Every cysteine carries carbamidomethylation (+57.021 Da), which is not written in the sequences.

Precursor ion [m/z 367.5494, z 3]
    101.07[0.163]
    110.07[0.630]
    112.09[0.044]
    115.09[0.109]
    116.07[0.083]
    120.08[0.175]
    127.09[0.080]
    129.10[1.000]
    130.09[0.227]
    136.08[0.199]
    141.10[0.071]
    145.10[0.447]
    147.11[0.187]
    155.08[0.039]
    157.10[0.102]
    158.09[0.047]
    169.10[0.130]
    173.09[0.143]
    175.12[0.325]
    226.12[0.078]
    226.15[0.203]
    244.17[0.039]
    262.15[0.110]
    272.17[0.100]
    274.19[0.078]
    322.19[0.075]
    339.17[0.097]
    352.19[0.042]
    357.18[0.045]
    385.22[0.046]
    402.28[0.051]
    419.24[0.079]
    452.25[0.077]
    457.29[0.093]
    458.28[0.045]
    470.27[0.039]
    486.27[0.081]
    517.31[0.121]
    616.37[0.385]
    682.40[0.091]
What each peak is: {"y1 +K": 147.11, "y6": 616.37, "b2 +TA": 173.09, "b4 +SP": 357.18, "y1-H2O": 129.10, "y1-NH3": 130.09, "b2-H2O": 155.08, "b4-H2O": 339.17, "a2": 145.10}
Rank 1: TASPKPGTTIK (moderate)
Neutral mass: 1099.626 Da

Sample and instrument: The sample was prepared from Neurospora crassa. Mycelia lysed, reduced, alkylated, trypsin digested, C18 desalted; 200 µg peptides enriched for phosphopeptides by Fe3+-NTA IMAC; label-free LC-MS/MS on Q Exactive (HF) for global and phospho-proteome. Sample details: strain: FGSC 2489; genotype: wild type; medium: Vogel's salts, pre-grown on 2% sucrose; treatment: cellobiose; dose: 0.5%; time: 2 minute. Proteolysis was carried out with trypsin.